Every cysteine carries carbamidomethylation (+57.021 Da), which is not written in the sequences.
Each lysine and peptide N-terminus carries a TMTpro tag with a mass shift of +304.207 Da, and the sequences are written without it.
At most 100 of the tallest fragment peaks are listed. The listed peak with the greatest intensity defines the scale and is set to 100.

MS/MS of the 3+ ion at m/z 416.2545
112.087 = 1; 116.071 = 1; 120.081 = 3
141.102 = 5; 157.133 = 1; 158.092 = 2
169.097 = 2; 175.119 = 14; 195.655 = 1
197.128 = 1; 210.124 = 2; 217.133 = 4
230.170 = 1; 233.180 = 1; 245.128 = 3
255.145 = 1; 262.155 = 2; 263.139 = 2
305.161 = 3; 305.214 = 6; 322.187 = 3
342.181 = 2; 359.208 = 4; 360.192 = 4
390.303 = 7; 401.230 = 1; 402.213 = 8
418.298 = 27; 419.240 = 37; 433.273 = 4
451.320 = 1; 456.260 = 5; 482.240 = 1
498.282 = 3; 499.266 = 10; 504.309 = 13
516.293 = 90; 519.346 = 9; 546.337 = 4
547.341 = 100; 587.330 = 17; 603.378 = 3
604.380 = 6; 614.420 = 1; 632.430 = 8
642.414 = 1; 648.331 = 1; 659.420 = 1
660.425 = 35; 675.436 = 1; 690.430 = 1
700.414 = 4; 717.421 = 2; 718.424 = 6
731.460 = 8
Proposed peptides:
#1 LEIAPPFR | 0.99
Elemental formula: C53[13C]7H96N12[15N]2O14
Monoisotopic mass: 1245.7406 Da
Explained intensity: 85%
Cleavages seen: 7 of 7
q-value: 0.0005
Protein: Protein kinase C gamma type (Prkcg, P63319)
Order not shown by the fragments: none
Assigned peaks: 112.087 is R-NH3 immonium; 120.081 is F immonium; 141.102 is int AP-CO; 158.092 is y1-NH3; 169.097 is int AP; 175.119 is y1; 210.124 is y3++; 217.133 is int PF-CO; 245.128 is int PF; 305.161 is y2-NH3; 305.214 is cleaved tag; 322.187 is y2; 342.181 is int PPF; 390.303 is a1; 401.230 is y3-H2O; 402.213 is y3-NH3; 418.298 is b1; 419.240 is y3; 498.282 is y4-H2O; 499.266 is y4-NH3; 516.293 is y4; 519.346 is a2; 547.341 is b2; 587.330 is y5; 632.430 is a3; 642.414 is b3-H2O; 660.425 is b3; 700.414 is y6; 731.460 is b4

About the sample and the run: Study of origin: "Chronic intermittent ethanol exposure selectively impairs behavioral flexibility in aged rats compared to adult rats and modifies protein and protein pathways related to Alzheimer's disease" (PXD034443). This sample is of Rattus norvegicus origin. The sample: material: hippocampus; time: aged (70 weeks old at start); tmt mix: ethanol gavage and water gavage rats; fraction: 10. Protease for the digest: trypsin. Recorded on Q Exactive HF.